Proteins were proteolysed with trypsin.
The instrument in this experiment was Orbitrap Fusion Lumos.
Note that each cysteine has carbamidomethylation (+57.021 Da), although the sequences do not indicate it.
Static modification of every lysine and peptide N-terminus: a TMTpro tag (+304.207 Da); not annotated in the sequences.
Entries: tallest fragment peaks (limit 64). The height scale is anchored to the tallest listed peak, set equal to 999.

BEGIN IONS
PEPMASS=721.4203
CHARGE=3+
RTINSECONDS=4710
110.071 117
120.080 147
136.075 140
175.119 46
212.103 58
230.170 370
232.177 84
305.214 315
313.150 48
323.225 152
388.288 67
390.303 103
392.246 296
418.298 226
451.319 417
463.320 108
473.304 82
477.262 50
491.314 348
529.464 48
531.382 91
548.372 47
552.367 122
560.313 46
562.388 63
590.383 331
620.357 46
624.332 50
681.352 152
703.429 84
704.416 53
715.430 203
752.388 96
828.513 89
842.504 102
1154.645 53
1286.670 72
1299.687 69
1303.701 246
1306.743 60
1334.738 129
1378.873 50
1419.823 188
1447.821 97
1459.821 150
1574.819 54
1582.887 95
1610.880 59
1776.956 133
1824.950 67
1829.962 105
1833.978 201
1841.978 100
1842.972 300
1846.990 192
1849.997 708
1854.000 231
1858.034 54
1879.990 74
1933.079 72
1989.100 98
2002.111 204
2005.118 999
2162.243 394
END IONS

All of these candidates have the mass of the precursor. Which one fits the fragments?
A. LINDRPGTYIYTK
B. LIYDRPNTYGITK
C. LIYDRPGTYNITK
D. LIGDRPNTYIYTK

Answer D: LIGDRPNTYIYTK.

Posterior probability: 99%
Fragment annotation: 136.075 = imm(Y) | 305.214 = tag ion | 313.150 = internal-PNT | 390.303 = a1 | 418.298 = b1 | 451.319 = y1 | 531.382 = b2 | 552.367 = y2 | 703.429 = b4 | 715.430 = y3 | 828.513 = y4 | 842.504 = b5-NH3 | 1154.645 = b8-NH3 | 1306.743 = a9 | 1334.738 = b9 | 1419.823 = a10 | 1447.821 = b10 | 1459.821 = y9 | 1582.887 = a11 | 1610.880 = b11 | 2162.243 = precursor